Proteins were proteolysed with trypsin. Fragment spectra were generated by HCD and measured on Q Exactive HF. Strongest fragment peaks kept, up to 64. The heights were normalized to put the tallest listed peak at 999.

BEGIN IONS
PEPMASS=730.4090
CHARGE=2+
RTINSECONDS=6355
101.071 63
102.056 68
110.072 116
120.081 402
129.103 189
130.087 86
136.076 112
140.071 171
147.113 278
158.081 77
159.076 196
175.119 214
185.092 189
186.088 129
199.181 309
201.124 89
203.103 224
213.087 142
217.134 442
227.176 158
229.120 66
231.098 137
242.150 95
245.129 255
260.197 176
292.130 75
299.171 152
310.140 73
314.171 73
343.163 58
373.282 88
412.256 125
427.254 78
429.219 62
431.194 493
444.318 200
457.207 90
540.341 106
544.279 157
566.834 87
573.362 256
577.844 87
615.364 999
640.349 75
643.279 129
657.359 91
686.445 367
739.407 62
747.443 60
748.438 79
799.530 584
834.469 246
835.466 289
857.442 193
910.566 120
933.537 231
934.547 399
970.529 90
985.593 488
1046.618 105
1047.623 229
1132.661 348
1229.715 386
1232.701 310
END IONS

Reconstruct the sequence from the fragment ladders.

Precursor m/z = 730.4090, charge = 2+, neutral mass = 1458.803 Da.

y series from the C-terminal end, starting value H2O + H+ (19.018):
y1 147.113: +128.095 = K
y2 260.197: +113.084 = L/I
y3 373.282: +113.085 = L/I
y4 444.318: +71.036 = A
y5 573.362: +129.044 = E
y6 686.445: +113.083 = L/I
y7 799.530: +113.085 = L/I
y8 985.593: +186.063 = E(+57.02)
y9 1132.661: +147.068 = F
y10 1229.715: +97.054 = P
Remaining mass between the last y ion and MH+: 230.10 = possibly E + T, or M + V (order not shown)

Combined: [230.10 Da]PFE[Carbamidomethyl]LLEALLK. These steps give only the mass of each gap. I and L are not distinguished.

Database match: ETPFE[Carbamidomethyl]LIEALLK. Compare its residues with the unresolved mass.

- ET: calculated 230.090, observed 230.10
Its calculated mass is 1458.797 Da, and the precursor gives 1458.803.

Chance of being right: 0.90
Ion assignments: 102.06 (a1); 120.08 (immonium F); 129.10 (y1-H2O); 130.09 (y1-NH3); 147.11 (y1); 199.18 (int LI-CO); 203.10 (a2); 213.09 (b2-H2O); 217.13 (int PF-CO); 227.18 (int LI); 231.10 (b2); 245.13 (int PF); 260.20 (y2); 310.14 (b3-H2O); 314.17 (int IEA); 373.28 (y3); 427.25 (int LIEA); 431.19 (int PFE[Carbamidomethyl]); 444.32 (y4); 457.21 (b4-H2O); 544.28 (int PFE[Carbamidomethyl]L); 566.83 (y9^2+); 573.36 (y5); 615.36 (y10^2+); 643.28 (b5-H2O); 657.36 (int PFE[Carbamidomethyl]LI); 686.45 (y6); 799.53 (y7); 985.59 (y8); 1132.66 (y9); 1229.72 (y10)